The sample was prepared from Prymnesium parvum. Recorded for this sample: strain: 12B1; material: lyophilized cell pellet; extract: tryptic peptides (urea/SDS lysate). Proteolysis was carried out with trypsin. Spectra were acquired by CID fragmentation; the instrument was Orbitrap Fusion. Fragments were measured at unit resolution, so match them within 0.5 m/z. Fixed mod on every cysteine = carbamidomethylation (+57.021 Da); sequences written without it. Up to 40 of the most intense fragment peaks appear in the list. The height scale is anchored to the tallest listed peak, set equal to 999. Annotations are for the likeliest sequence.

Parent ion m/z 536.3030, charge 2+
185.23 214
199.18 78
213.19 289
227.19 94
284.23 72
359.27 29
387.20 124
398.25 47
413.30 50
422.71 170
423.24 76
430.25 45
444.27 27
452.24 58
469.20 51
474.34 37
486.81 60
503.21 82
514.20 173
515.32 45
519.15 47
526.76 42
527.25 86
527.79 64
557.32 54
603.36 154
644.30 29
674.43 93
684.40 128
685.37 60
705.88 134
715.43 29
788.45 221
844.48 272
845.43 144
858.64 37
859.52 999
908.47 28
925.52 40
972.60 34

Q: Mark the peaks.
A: 185.23 a2+, 213.19 b2+, 284.23 b3+, 359.27 y3+, 398.25 b4+, 430.25 y8++, 452.24 b5-NH3+, 469.20 b5+, 474.34 y4+, 486.81 y9++, 527.25 parent-H2O++, 603.36 y5+, 674.43 y6+, 788.45 y7+, 859.52 y8+, 908.47 b9-NH3+, 925.52 b9+, 972.60 y9+

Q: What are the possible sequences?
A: VLANAEDVLK (prob. 99%)

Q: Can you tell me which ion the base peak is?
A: At m/z 859.52: y8+, corresponding to the last 8 residues (ANAEDVLK), charge 1+.

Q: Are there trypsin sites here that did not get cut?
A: Missed sites: 0.

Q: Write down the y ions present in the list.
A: y3, y4, y5, y6, y7, y8 and y9.

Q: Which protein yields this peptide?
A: Rab GDP dissociation inhibitor (AB1Y20_003888, A0AB34J913), residues 158 to 167.